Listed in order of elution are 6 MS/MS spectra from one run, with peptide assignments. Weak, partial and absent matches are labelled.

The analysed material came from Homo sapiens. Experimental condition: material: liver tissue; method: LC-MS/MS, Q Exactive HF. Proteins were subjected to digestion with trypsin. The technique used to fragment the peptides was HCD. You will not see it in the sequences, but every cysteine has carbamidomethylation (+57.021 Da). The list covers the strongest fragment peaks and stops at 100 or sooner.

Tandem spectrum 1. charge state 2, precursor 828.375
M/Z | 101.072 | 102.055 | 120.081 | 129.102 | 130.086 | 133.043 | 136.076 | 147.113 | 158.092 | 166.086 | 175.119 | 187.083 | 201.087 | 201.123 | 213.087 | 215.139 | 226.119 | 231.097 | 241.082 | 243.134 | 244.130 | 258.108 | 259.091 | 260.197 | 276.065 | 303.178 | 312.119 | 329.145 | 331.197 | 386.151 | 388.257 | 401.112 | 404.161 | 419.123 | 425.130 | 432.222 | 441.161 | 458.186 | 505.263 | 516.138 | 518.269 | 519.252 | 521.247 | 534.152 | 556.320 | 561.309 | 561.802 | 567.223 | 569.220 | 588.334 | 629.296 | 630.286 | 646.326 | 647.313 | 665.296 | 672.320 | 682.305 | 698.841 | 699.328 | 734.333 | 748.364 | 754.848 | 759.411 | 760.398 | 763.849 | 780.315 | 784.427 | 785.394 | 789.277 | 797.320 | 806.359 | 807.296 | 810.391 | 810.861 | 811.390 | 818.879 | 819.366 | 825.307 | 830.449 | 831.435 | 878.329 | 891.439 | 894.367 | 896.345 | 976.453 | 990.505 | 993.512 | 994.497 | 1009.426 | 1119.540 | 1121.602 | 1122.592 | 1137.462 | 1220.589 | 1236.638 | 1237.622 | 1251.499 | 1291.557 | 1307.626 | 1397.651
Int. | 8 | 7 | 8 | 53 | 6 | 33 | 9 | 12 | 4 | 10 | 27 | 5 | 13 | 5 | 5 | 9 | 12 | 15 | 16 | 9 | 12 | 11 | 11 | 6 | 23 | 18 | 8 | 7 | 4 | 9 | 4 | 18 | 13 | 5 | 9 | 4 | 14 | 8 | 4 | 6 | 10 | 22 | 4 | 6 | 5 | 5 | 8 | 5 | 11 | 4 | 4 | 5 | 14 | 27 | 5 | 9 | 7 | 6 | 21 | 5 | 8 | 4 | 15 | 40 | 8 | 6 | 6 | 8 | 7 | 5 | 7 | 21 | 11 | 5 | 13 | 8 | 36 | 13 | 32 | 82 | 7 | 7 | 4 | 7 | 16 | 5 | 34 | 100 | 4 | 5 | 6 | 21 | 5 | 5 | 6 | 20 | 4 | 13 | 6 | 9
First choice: EECDKYALQSQ[+0.9840]QR (0.80); alternatively EECDKYALQSQQ[+0.9840]R (0.05)
Positional isomers that this scan does not fully resolve.
Taxon: Homo sapiens
Labelled peaks for the leading candidate:
* 994.497 = y8
* 831.435 = y7
* 760.398 = y6
* 819.366 = prec-18^2+
* 133.043 = imm. C(cam)
* 647.313 = y5
* 175.119 = y1
* 276.065 = int CD
* 519.252 = y4
* 1122.592 = y9
* 807.296 = b6-18
* 699.328 = y11^2+
* 1237.622 = y10
* 401.112 = b3-18
* 303.178 = y2
* 241.082 = b2-18
* 231.097 = a2
* 404.161 = int CDK
* 825.307 = b6
* 244.130 = int DK
* 259.091 = b2
* 258.108 = int Q[+0.9840]Q
* 1397.651 = y11
* 136.076 = imm. Y
* 763.849 = y12^2+
* 561.802 = y9^2+
* 101.072 = imm. Q
* 896.345 = b7
* 878.329 = b7-18
* 102.055 = a1
* 516.138 = b4-18
* 534.152 = b4
* 419.123 = b3
* 797.320 = a6
* 1220.589 = y10-17
* 567.223 = int CDKY
* 630.286 = y5-17
* 1009.426 = b8
* 629.296 = y5-18
* 432.222 = y3
* 754.848 = y12-18^2+
* 158.092 = y1-17

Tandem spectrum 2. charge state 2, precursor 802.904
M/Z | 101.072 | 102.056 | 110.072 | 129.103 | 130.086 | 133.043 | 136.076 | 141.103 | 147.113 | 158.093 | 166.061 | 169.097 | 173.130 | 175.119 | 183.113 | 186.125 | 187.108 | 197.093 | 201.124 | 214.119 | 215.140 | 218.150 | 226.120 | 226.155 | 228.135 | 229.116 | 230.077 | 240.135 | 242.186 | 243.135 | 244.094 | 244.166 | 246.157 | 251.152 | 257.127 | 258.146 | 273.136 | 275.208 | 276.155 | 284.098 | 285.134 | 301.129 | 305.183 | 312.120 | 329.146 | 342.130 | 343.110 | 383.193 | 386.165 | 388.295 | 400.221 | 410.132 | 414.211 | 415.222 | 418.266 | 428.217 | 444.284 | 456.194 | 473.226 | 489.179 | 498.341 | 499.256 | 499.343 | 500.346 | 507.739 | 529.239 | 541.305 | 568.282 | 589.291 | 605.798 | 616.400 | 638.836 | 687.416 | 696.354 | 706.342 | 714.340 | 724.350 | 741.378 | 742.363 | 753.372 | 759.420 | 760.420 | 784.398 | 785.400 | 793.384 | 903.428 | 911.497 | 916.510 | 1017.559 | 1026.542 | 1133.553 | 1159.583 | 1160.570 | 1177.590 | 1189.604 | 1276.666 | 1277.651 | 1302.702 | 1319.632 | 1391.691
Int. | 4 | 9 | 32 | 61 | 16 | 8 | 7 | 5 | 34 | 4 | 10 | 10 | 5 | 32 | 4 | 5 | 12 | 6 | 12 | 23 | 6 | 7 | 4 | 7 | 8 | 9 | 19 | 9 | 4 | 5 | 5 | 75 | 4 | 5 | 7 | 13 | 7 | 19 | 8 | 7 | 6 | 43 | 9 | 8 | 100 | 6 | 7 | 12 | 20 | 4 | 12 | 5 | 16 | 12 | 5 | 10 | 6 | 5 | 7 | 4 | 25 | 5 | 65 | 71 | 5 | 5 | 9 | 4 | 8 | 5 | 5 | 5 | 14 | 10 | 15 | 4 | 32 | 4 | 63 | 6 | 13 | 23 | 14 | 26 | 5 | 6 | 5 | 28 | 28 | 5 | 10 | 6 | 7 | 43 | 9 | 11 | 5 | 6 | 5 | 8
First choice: VNDVCTN[+0.9840]GQDLIKK (0.80); alternatively VNDVCTNGQ[+0.9840]DLIKK (0.15)
Positional isomers that this scan does not fully resolve.
Taxon: Homo sapiens
Labelled peaks for the leading candidate:
* 329.146 = b3
* 129.103 = y1-18
* 1177.590 = y10
* 147.113 = y1
* 1017.559 = y9
* 916.510 = y8
* 214.119 = b2
* 275.208 = y2
* 130.086 = y1-17
* 400.221 = a4
* 1276.666 = y11
* 428.217 = b4
* 696.354 = y12^2+
* 312.120 = b3-17
* 1391.691 = y12
* 589.291 = y10^2+
* 133.043 = imm. C(cam)
* 1160.570 = y10-17
* 197.093 = b2-17
* 753.372 = y13^2+
* 1159.583 = y10-18
* 638.836 = y11^2+
* 186.125 = a2
* 616.400 = y5
* 388.295 = y3
* 489.179 = int NDVC
* 101.072 = imm. Q

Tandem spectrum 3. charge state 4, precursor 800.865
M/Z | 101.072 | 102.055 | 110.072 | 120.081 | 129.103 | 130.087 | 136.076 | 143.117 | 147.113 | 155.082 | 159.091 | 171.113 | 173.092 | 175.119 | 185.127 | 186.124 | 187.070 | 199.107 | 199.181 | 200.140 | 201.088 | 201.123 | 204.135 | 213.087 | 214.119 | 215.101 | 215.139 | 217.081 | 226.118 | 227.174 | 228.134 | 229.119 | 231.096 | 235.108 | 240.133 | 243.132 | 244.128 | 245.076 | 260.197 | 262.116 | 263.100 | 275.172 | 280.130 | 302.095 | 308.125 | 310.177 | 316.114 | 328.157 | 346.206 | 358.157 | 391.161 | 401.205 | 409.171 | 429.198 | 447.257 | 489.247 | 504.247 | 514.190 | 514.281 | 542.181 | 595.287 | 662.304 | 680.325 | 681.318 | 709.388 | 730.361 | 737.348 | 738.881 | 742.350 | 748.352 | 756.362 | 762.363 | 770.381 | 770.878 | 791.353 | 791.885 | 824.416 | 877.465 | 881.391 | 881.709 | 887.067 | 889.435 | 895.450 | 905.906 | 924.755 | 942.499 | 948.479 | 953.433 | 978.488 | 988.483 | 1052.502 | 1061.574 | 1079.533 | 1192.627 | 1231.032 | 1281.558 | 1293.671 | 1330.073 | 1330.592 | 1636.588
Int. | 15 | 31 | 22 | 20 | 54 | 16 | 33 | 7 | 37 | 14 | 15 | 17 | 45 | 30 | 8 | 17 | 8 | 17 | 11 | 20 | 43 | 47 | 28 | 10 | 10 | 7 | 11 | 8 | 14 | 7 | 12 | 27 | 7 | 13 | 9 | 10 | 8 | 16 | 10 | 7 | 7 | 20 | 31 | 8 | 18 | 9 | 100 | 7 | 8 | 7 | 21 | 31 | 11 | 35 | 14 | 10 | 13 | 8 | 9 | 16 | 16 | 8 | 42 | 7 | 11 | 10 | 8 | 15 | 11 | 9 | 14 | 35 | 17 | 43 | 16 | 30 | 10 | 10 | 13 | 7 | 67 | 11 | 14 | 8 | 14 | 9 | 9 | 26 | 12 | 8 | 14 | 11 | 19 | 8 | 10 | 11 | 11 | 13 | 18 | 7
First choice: AEDILPTYDQEDREDEEEKADYVTAAGK (0.99)
Elemental formula: C135H206N34O56 | Bonds covered: 14 of 27 | Taxon: Homo sapiens
Labelled peaks:
* 316.114 = b3
* 887.067 = y23^3+
* 129.103 = y1-18
* 173.092 = a2
* 201.088 = b2
* 147.113 = y1
* 429.198 = b4
* 136.076 = imm. Y
* 102.055 = imm. E
* 401.205 = a4
* 204.135 = y2
* 275.172 = y3
* 186.124 = y2-18
* 130.087 = y1-17
* 101.072 = imm. Q
* 447.257 = y5
* 895.450 = y9
* 924.755 = y24^3+
* 226.118 = int TAA-18
* 1281.558 = y22^2+
* 709.388 = y7
* 824.416 = y8
* 1231.032 = y21^2+
* 346.206 = y4
* 244.128 = int TAA

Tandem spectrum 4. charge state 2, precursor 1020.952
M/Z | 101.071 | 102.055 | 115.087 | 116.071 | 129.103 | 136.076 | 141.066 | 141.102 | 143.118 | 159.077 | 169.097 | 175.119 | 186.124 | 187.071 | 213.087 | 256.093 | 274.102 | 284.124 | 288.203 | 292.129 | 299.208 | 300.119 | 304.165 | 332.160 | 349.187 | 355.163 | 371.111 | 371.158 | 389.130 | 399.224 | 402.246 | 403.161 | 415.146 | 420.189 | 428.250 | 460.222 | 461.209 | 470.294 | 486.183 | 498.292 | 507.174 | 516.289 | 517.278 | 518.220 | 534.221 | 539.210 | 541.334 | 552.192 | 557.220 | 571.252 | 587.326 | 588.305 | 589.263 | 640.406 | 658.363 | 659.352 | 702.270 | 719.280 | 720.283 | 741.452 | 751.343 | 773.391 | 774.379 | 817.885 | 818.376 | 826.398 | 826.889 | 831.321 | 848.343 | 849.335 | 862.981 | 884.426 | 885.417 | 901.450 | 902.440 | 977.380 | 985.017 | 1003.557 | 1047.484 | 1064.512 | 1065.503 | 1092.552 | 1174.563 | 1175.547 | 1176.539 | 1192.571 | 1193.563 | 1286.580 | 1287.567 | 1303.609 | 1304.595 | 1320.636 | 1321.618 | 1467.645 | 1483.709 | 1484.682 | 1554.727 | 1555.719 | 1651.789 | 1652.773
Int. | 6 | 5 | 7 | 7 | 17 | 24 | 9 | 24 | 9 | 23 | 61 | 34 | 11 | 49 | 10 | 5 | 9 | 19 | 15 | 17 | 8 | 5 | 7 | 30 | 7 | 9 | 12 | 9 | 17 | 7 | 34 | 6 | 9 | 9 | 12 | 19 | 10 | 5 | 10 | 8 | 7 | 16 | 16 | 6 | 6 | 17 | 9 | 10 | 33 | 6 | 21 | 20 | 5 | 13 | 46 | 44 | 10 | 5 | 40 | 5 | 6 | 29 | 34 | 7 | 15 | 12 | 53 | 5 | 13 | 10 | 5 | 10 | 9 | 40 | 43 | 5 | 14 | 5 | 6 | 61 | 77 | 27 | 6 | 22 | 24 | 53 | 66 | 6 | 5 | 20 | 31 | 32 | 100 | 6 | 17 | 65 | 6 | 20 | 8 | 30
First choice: GESDPAYQ[+0.9840]QYQDAANNLR (0.75); alternatively GESDPAYQQ[+0.9840]YQDAANNLR (0.20)
Positional isomers that this scan does not fully resolve.
Taxon: Homo sapiens
Labelled peaks for the leading candidate:
* 1321.618 = y11
* 1484.682 = y12
* 169.097 = int PA
* 1064.512 = y9
* 826.889 = y14^2+
* 1192.571 = y10
* 187.071 = b2
* 658.363 = y6
* 901.450 = y8
* 720.283 = b7
* 402.246 = y3
* 175.119 = y1
* 557.220 = b6
* 1304.595 = y11-17
* 1652.773 = y14
* 332.160 = int PAY
* 773.391 = y7
* 141.102 = int PA-28
* 136.076 = imm. Y
* 159.077 = a2
* 1175.547 = y10-17
* 587.326 = y5
* 1303.609 = y11-18
* 1555.719 = y13
* 284.124 = int DPA
* 539.210 = b6-18
* 292.129 = int QY
* 389.130 = b4
* 516.289 = y4
* 818.376 = y14-17^2+
* 288.203 = y2
* 884.426 = y8-17
* 849.335 = b8
* 702.270 = b7-18
* 213.087 = int DP
* 486.183 = b5
* 371.158 = int SDPA
* 420.189 = int QYQ
* 274.102 = b3
* 817.885 = y14-18^2+
* 1047.484 = y9-17
* 1467.645 = y12-17
* 1174.563 = y10-18
* 101.071 = imm. Q
* 831.321 = b8-18
* 589.263 = int PAYQ[+0.9840]Q
* 300.119 = int SDP
* 977.380 = b9
* 256.093 = b3-18
* 102.055 = imm. E

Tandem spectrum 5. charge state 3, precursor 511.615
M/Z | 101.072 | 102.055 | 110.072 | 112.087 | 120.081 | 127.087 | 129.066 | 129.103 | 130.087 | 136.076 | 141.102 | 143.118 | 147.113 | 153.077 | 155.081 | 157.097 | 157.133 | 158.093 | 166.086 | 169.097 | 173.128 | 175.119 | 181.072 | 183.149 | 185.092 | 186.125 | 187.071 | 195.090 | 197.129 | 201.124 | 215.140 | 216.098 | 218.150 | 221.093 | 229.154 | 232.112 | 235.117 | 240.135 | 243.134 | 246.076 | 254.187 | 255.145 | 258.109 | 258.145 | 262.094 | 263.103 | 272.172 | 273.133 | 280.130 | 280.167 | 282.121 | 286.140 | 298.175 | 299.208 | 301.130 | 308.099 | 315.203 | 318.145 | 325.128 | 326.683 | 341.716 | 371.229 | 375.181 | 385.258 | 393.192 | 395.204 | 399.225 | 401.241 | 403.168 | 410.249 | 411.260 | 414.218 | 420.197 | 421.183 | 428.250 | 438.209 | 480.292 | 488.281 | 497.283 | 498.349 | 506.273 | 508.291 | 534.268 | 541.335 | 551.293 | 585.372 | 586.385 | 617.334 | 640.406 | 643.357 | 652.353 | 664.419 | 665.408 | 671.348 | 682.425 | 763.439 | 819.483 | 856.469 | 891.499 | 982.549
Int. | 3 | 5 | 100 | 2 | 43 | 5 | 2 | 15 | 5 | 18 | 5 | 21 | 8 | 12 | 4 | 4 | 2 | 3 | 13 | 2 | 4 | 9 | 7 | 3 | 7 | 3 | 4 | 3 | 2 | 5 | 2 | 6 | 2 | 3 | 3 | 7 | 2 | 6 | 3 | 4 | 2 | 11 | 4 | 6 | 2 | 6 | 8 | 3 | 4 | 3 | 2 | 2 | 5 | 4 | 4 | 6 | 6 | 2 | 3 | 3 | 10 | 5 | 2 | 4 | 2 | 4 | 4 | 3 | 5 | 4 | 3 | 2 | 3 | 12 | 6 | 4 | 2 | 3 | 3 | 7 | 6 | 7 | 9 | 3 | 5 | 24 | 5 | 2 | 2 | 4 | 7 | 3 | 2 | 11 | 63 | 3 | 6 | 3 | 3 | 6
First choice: [+43.0058]-HGSIIYHPSLLPR (0.70); alternatively [+43.0058]-HGSIIYHPSILPR (0.30)
Leucine and isoleucine cannot be told apart here.
Labelled peaks for the leading candidate:
* 110.072 = imm. H
* 682.425 = y6
* 585.372 = y5
* 136.076 = imm. Y
* 153.077 = a1
* 255.145 = y2-17
* 341.716 = y6^2+
* 175.119 = y1
* 272.172 = y2
* 185.092 = int PS
* 181.072 = b1
* 982.549 = y8
* 819.483 = y7
* 240.135 = int GSI-18
* 258.145 = int GSI
* 298.175 = int PSL
* 201.124 = int SI
* 371.229 = int GSII
* 551.293 = b5
* 438.209 = b4
* 157.097 = int PS-28
* 173.128 = int SI-28
* 385.258 = y3
* 301.130 = int YH
* 410.249 = y7^2+
* 273.133 = int YH-28
* 325.128 = b3
* 420.197 = b4-18
* 401.241 = y7-18^2+
* 664.419 = y6-18
* 411.260 = int PSLL
* 158.093 = y1-17
* 280.167 = int PSL-18
* 235.117 = int HP
* 112.087 = imm. R-17

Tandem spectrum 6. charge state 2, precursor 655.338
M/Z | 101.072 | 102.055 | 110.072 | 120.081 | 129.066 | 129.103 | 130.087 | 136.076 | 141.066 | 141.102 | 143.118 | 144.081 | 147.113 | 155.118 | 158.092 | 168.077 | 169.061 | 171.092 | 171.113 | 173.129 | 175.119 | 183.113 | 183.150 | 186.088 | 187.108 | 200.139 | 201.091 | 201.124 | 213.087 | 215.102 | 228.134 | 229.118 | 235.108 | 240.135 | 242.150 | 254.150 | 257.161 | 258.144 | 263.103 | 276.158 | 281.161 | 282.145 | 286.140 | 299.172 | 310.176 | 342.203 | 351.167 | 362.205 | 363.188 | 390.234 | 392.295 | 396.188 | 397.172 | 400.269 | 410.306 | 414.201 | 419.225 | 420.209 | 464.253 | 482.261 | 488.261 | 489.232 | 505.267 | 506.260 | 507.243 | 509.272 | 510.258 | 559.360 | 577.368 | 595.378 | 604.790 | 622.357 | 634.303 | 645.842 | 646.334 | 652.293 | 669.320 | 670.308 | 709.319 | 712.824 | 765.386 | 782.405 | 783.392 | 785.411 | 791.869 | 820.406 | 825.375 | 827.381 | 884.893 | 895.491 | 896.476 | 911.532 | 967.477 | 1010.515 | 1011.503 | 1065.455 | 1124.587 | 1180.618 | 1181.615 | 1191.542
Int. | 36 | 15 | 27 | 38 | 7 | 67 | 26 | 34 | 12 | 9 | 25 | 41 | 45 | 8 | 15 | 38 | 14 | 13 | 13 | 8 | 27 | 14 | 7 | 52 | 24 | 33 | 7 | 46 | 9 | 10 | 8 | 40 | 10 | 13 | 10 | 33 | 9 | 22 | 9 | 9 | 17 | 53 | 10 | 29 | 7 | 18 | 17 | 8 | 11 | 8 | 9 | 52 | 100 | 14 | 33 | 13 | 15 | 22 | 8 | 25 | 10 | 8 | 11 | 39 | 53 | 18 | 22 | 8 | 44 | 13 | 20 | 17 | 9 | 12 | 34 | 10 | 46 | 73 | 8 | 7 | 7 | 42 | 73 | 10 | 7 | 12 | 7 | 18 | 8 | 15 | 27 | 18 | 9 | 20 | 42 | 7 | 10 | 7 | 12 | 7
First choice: QGIDILYSGSQ[+0.9840]K (0.99)
Elemental formula: C57H92N14O21 | Bonds covered: 11 of 11 | Taxon: Homo sapiens
Labelled peaks:
* 397.172 = b4-17
* 783.392 = y7
* 670.308 = y6
* 129.103 = y1-18
* 507.243 = y5
* 282.145 = b3-17
* 396.188 = b4-18
* 186.088 = b2
* 201.124 = int ID-28
* 147.113 = y1
* 1011.503 = y9
* 229.118 = int ID
* 506.260 = y9^2+
* 168.077 = b2-18
* 101.072 = a1
* 136.076 = imm. Y
* 646.334 = prec-18^2+
* 299.172 = b3
* 896.476 = y8
* 130.087 = y1-17
* 143.118 = int GI-28
* 258.144 = y2-18
* 510.258 = b5-17
* 420.209 = y4
* 342.203 = int IDI
* 509.272 = b5-18
* 622.357 = b6-18
* 281.161 = b3-18
* 158.092 = a2
* 169.061 = b2-17
* 171.113 = int GI
* 414.201 = b4
* 1181.615 = y11
* 363.188 = y3
* 505.267 = int DILY
* 785.411 = b7-18
* 286.140 = int GID
* 1124.587 = y10
* 652.293 = y6-18
* 276.158 = y2
* 489.232 = y5-18
* 765.386 = y7-18